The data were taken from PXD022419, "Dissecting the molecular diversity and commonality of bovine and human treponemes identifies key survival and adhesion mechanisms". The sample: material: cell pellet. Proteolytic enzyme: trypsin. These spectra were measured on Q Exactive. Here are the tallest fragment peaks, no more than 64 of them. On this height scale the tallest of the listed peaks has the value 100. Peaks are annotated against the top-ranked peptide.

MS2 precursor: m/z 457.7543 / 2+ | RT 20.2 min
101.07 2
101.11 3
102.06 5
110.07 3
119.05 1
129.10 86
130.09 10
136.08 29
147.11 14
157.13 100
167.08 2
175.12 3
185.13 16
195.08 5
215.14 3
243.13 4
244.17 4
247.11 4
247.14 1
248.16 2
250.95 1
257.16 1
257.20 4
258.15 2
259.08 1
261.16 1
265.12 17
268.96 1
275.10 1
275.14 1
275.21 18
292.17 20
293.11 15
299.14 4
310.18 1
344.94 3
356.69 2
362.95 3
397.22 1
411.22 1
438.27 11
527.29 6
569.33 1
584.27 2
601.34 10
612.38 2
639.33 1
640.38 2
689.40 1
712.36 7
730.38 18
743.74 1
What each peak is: {"y1": 147.11, "y2": 275.21, "y3": 438.27, "y4": 601.34, "y5": 730.38, "b2": 185.13, "y1-H2O": 129.10, "y1-NH3": 130.09, "y2-H2O": 257.20, "y5-H2O²⁺": 356.69, "a2": 157.13, "internal-IE-CO": 215.14, "internal-IE": 243.13, "internal-EY-CO": 265.12, "internal-EY-H2O": 275.10, "internal-YK": 292.17, "internal-EY": 293.11, "internal-EYYK": 584.27, "immonium K": 101.11, "immonium E": 102.06, "immonium Y": 136.08}
Call: AIEYYKK
Confidence: almost certain
Alternative assignments: none found
Molecular formula: C44H67N9O12
Monoisotopic mass: 913.4909 Da
Precursor mass error: +3.4 ppm
Bond coverage: 5 of 6